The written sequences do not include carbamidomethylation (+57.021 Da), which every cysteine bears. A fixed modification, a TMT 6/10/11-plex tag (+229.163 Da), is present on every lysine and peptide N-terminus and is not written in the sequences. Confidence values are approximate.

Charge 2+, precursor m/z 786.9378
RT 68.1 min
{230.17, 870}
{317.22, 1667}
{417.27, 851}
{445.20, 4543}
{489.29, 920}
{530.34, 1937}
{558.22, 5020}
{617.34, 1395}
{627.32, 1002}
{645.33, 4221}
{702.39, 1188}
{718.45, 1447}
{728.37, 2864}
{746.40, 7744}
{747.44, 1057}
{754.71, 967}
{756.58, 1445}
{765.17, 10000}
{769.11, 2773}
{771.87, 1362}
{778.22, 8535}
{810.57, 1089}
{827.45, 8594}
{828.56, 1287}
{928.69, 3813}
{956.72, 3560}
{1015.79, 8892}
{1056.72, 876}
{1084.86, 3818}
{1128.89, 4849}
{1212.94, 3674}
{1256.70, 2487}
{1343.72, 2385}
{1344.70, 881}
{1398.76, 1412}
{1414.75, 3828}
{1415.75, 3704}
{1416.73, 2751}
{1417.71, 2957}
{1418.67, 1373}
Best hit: SQLSTPLQQWR
Reliability: very strong, 99%
Mods: only the fixed ones
Molecular formula: C67[13C]4H114N19[15N]O20
Monoisotopic mass: 1571.8623 Da
Explained intensity: 71%
Bond coverage: 9 of 10
Marked peaks:
- 489.29: y3
- 617.34: y4
- 827.45: y6
- 928.69: y7
- 1015.79: y8
- 1128.89: y9
- 1256.70: y10
- 317.22: b1
- 445.20: b2
- 558.22: b3
- 645.33: b4
- 746.40: b5
- 956.72: b7
- 1084.86: b8
- 1212.94: b9
- 1398.76: b10
- 810.57: y6-NH3
- 627.32: b4-H2O
- 728.37: b5-H2O
- 417.27: a2
- 530.34: a3
- 718.45: a5
- 1056.72: a8
- 778.22: parent-H2O^2
- 747.44: b5 13C
- 828.56: y6 13C

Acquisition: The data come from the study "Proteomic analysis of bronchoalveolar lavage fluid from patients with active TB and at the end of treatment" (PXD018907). Sample organism: Homo sapiens. Sample conditions: material: bronchoalveolar lavage fluid supernatant; mixed groups: active TB pretreatment and end of treatment in one TMT set; extract: albumin and IgG depleted, C18 StageTip fractionated peptides; fraction: fraction 7. Digest: trypsin. For these measurements the instrument was Orbitrap Fusion Lumos and fragmentation was done by CID. Fragment m/z values are accurate only to about 0.5.